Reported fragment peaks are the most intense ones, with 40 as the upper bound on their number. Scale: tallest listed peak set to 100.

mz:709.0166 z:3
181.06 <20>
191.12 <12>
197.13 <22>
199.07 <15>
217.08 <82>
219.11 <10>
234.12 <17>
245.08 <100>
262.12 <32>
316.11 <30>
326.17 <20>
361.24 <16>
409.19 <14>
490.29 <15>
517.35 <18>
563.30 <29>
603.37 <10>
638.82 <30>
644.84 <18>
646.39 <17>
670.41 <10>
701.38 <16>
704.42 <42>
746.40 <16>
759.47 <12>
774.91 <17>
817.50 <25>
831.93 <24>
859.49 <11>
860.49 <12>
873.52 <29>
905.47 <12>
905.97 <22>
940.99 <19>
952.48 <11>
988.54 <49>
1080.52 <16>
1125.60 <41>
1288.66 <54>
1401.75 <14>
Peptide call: DEAFNFIYHDNLETLKR (confidence 0.99)
Monoisotopic mass: 2124.0276 Da
Error: +0.2 ppm
Protein: Cobyrinate a,c-diamide synthase (cbiA-1, Q8KDW5)
Location: 269-285
Assignments:
181.06 <20> = ?
191.12 <12> = AF-CO internal
197.13 <22> = ?
199.07 <15> = ?
217.08 <82> = a2+
219.11 <10> = AF internal
234.12 <17> = FN-CO internal
245.08 <100> = b2+
262.12 <32> = FN internal
316.11 <30> = b3+
326.17 <20> = ?
361.24 <16> = ?
409.19 <14> = FNF internal
490.29 <15> = ?
517.35 <18> = y4+
563.30 <29> = y9++
603.37 <10> = ?
638.82 <30> = ?
644.84 <18> = y10++
646.39 <17> = y5+
670.41 <10> = ?
701.38 <16> = y11++
704.42 <42> = ?
746.40 <16> = ?
759.47 <12> = y6+
774.91 <17> = y12++
817.50 <25> = ?
831.93 <24> = y13++
859.49 <11> = ?
860.49 <12> = ?
873.52 <29> = y7+
905.47 <12> = y14++
905.97 <22> = y14++ isotope
940.99 <19> = y15++
952.48 <11> = ?
988.54 <49> = y8+
1080.52 <16> = ?
1125.60 <41> = y9+
1288.66 <54> = y10+
1401.75 <14> = y11+

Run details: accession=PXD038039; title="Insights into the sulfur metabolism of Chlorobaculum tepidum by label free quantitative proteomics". The sample derives from Chlorobaculum tepidum TLS. Recorded for this sample: material: whole cell lysate; time: 40 hours post incubation. Protease used: trypsin. Fragmentation mode: HCD.